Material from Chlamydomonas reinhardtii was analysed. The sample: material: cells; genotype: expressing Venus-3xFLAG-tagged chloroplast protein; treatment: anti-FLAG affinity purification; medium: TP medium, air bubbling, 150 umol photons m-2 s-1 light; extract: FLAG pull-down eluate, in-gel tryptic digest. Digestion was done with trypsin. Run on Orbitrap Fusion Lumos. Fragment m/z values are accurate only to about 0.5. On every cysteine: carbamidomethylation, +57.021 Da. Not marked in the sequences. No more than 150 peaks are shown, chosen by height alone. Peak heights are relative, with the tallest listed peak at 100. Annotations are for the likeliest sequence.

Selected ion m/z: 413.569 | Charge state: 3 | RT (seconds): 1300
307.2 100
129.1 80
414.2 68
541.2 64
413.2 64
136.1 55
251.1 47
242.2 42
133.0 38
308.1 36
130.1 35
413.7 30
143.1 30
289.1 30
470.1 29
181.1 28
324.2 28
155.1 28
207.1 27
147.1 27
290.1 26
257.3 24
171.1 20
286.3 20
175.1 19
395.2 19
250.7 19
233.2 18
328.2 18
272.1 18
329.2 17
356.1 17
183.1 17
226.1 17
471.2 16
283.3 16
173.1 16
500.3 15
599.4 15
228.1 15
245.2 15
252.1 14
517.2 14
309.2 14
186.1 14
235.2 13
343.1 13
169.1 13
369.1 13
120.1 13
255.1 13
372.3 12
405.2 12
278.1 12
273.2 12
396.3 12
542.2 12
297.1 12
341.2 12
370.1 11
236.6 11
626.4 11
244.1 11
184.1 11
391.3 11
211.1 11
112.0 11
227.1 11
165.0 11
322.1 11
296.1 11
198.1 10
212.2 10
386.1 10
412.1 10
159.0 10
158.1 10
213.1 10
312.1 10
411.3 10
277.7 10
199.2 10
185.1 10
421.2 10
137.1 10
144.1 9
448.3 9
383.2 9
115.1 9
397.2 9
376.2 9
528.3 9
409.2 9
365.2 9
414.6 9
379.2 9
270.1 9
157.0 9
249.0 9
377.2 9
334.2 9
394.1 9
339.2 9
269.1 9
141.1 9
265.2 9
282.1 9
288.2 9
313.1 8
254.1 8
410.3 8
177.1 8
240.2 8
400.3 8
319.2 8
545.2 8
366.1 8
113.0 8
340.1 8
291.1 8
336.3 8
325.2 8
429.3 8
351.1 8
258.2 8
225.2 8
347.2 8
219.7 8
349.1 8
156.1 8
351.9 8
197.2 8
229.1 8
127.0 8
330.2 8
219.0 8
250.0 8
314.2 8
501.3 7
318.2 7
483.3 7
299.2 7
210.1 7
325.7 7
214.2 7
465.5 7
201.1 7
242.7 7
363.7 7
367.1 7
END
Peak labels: 307.2: y2, 129.1: y1-H2O or b2++, 541.2: y4, 136.1: immonium Y, 470.1: y3, 147.1: y1, 599.4: b6, 542.2: y4 M+1, 528.3: b5, 429.3: b4
Candidate peptides:
1. KKTAVAVAYCK | near certain
Bonds covered: 7 of 10
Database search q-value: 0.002
Protein: Small ribosomal subunit protein uS9c (CHLRE_13g573351v5, A8HSU7)
Species: Chlamydomonas reinhardtii
Neutral mass: 1237.685 Da